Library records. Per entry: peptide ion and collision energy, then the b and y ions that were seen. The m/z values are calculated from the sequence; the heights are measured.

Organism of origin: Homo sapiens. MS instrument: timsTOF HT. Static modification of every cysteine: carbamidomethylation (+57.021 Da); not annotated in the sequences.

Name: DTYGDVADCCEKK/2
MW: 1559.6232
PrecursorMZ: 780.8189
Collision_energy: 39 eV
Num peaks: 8
437.167 77 b4
651.262 68 b6
724.312 82 y5
837.326 50 b8
839.339 100 y6
910.376 52 y7
1124.471 71 y9
1181.493 66 y10

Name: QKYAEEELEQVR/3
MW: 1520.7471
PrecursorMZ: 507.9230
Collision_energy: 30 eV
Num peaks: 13
274.187 41 y2
402.246 37 y3
491.261 22 b4
496.240 24 b8 2+
531.289 100 y4
620.304 16 b5
644.373 18 y5
674.325 25 b11 2+
697.352 36 y11 2+
749.346 23 b6
773.415 16 y6
902.458 27 y7
1102.537 37 y9

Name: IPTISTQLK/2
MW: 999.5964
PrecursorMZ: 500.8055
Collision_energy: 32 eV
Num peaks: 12
211.144 24 b2
260.197 35 y2
312.192 70 b3
388.255 25 y3
425.276 20 b4
489.303 53 y4
512.308 13 b5
576.335 100 y5
689.419 15 y6
741.414 34 b7
790.467 55 y7
887.520 79 y8

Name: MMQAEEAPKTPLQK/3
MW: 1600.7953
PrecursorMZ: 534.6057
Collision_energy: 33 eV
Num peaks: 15
263.088 20 b2
388.255 25 y3
406.255 100 y7 2+
485.308 62 y4
559.254 73 b10 2+
570.817 48 y10 2+
586.356 35 y5
606.335 30 y11 2+
670.364 16 y12 2+
714.451 17 y6
728.352 51 b13 2+
811.504 17 y7
882.541 16 y8
1011.583 29 y9
1140.626 47 y10

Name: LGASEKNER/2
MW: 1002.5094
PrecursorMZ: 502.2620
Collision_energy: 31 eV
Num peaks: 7
418.204 81 y3
546.299 73 y4
586.320 42 b6
675.342 100 y5
762.374 85 y6
833.411 42 y7
890.433 75 y8

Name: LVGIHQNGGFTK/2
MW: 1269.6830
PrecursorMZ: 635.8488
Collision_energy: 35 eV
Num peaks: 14
395.229 77 y3
509.272 46 y5
520.324 100 b5
623.315 41 y6
648.383 52 b6
751.373 56 y7
762.426 66 b7
876.469 22 b9
888.432 64 y8
1001.516 46 y9
1023.537 31 b10
1058.538 31 y10
1124.585 43 b11
1157.606 44 y11

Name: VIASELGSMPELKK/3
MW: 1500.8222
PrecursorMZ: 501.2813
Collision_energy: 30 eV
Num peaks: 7
500.271 34 b5
614.387 37 y5
645.342 100 y12 2+
832.460 29 y7
889.481 29 y8
1002.565 37 y9
1218.640 40 y11

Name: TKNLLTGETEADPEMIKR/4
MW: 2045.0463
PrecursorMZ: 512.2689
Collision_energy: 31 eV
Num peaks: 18
230.150 54 b2
344.193 37 b3
387.221 100 y6 2+
416.298 66 y3
457.277 66 b4
480.253 26 y8 2+
547.338 82 y4
595.298 66 y10 2+
676.381 48 y5
728.430 72 b7
738.854 65 y13 2+
773.434 21 y6
857.473 45 b8
888.461 65 y7
958.520 43 b9
959.498 23 y8
1088.541 15 y9
1189.588 18 y10